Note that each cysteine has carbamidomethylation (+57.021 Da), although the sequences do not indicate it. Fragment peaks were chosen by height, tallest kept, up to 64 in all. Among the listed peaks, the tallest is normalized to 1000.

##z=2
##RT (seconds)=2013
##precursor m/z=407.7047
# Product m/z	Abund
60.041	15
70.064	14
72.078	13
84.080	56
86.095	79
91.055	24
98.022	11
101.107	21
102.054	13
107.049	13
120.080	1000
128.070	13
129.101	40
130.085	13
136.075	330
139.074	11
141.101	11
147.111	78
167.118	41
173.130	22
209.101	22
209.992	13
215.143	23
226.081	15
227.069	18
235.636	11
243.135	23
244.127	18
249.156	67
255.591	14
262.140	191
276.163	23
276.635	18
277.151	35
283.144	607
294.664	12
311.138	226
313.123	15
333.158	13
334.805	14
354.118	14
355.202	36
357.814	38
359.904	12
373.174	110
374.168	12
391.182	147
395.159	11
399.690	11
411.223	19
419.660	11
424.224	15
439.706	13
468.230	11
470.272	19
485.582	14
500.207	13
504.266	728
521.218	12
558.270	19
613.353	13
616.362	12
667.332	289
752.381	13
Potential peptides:
1. FYLETAA (confidence 0.85)
Modified residues: none; Calculated monoisotopic mass: 813.3909 Da; Taxon: Haloferax mediterranei; Precursor neutral mass: 813.395 Da; Specificity: one end was not made by the enzyme
Peak labels: y3 +TAA (262.140), y4 +E (391.182), y5 +L (504.266), y6 +Y (667.332), b2 +FY (311.138), b3 +L (424.224), y3-H2O (244.127), y4-H2O (373.174), a2 (283.144), int(LE) (243.135), imm(L/I) (86.095), imm(E) (102.054), imm(F) (120.080), imm(Y) (136.075)

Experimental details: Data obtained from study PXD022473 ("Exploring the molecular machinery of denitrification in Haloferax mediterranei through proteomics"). Taxonomy: Haloferax mediterranei ATCC 33500. Sample details: strain: R-4 (ATCC 33500); material: membrane fraction (detergent micelles); genotype: wild type; treatment: anaerobic with 50 mM nitrate (denitrifying); time: 6 days anaerobic incubation; medium: 20% salt water with 0.5% yeast extract; extract: Triton X-100 solubilised membrane proteins; method: reversed-phase peptide LC, positive ESI QTOF, Auto MS/MS. Peptides were produced with trypsin as the protease. Fragmented using CID.